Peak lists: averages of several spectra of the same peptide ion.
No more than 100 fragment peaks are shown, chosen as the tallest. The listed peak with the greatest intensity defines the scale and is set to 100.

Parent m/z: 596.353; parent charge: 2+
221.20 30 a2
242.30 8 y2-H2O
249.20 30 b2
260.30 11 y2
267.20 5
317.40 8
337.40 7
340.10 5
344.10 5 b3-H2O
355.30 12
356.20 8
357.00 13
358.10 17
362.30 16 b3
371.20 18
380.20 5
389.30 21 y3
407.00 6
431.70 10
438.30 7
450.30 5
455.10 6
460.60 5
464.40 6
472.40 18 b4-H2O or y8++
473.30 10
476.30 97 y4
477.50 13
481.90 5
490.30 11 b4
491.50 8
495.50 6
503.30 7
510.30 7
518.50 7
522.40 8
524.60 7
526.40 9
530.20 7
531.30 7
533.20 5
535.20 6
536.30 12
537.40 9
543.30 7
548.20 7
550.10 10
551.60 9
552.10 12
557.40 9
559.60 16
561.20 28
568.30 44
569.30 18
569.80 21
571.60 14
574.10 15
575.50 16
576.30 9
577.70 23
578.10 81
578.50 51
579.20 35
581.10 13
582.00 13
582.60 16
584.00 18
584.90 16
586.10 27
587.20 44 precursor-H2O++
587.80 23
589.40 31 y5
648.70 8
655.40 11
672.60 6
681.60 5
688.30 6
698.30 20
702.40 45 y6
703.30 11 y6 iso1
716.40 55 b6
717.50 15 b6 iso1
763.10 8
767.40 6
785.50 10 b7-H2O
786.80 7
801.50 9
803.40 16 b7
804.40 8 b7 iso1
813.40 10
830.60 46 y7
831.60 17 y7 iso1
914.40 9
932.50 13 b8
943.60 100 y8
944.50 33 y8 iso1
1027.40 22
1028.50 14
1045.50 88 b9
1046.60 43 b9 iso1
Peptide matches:
#1 TFLQLLSEIK (very high, 99%)
Modifications: none
Calculated monoisotopic mass: 1190.6911 Da
Intensity explained: 46%
Backbone bonds with an ion: 8 of 9

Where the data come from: Sample: Schizosaccharomyces pombe. Tandem mass spectra were obtained by CID. Fragment masses are of low resolution, good to about 0.5 m/z.